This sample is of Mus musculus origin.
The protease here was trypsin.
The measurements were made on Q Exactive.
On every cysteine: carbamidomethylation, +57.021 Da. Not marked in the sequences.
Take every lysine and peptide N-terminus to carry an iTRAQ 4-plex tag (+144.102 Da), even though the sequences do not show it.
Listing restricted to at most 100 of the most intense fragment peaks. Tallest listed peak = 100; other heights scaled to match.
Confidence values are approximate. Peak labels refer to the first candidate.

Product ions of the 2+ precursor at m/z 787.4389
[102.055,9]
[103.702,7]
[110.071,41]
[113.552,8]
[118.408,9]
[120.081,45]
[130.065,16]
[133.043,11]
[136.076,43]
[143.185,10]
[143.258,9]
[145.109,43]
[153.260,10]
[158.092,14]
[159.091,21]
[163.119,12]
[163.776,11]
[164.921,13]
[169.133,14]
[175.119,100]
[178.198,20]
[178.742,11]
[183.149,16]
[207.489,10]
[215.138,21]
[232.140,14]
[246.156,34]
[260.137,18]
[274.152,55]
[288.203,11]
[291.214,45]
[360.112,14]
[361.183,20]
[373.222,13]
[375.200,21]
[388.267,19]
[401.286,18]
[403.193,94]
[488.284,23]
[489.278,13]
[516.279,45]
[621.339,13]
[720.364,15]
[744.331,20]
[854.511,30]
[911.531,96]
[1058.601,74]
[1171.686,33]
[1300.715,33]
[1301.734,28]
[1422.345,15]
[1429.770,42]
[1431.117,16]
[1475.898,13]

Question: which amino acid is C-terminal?
Arginine, symbol R.

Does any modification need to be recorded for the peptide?
Nope.

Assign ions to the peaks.
102.055 is E immonium | 120.081 is F immonium | 145.109 is intact tag | 158.092 is y1-NH3 | 175.119 is y1 | 246.156 is a1 | 274.152 is b1 | 288.203 is y2 | 375.200 is a2 | 401.286 is y3 | 403.193 is b2 | 488.284 is a3 | 516.279 is b3 | 720.364 is b5 | 854.511 is y7 | 911.531 is y8 | 1058.601 is y9 | 1171.686 is y10 | 1300.715 is y11

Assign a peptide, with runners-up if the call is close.
EEIFGPVQEILR, secure